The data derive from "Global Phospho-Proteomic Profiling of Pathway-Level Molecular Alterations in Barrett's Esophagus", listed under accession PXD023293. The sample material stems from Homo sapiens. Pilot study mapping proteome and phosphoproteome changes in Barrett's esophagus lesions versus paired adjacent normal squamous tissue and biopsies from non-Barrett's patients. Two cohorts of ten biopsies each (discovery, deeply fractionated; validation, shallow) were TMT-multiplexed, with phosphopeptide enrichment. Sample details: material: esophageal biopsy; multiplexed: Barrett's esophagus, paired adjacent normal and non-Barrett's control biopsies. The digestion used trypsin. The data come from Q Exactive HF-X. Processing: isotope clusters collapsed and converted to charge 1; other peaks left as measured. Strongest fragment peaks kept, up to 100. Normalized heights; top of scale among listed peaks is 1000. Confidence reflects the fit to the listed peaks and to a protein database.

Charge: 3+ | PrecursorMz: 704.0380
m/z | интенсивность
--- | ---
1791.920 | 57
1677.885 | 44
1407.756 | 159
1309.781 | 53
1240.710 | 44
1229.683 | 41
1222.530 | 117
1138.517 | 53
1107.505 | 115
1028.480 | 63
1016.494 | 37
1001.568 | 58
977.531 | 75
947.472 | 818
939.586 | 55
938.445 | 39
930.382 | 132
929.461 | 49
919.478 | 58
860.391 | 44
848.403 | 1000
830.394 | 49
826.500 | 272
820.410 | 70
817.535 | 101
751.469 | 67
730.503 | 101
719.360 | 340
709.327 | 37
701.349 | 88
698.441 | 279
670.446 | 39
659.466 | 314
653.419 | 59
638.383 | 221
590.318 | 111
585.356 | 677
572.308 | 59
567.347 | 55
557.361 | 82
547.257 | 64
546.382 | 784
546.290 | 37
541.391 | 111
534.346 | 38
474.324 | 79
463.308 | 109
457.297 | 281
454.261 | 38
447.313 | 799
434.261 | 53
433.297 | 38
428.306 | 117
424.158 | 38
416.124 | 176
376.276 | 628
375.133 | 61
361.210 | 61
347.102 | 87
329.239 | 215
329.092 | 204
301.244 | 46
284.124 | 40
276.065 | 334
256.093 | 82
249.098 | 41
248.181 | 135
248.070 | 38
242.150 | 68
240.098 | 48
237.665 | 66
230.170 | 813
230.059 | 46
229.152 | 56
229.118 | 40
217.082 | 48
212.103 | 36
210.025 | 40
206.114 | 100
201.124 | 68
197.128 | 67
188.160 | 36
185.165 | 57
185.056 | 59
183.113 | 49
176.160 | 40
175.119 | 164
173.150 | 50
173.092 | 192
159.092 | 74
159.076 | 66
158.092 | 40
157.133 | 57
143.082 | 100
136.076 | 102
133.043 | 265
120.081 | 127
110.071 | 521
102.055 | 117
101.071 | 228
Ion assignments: 848.40 b5, 947.47 b6, 230.17 cleaved tag, 447.31 y2, 546.38 y3, 376.28 y1, 719.36 b4, 659.47 y4, 133.04 imm C(cam), 101.07 imm Q, 102.06 imm E, 1222.53 b8, 1107.51 b7, 590.32 b3, 730.50 y5, 817.54 y6, 701.35 b4-H2O, 347.10 int C[Carbamidomethyl]DA, 820.41 a5, 375.13 int VC[Carbamidomethyl]D, 361.21 b1, 572.31 b3-H2O, 919.48 a6, 929.46 b6-H2O, 830.39 b5-H2O
Peptide candidates:
- [TMT6plex]-MQTEEVC[Carbamidomethyl]DASAIVAK[TMT6plex], 0.99
Modified residues: a TMT 6/10/11-plex tag on the N-terminus, carbamidomethylation on C7 and a TMT 6/10/11-plex tag on K15; Matched intensity: 49%; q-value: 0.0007; Protein match: DENN domain-containing protein 4C (DENND4C, Q5VZ89); Residues whose order the peaks leave open: Q2-T3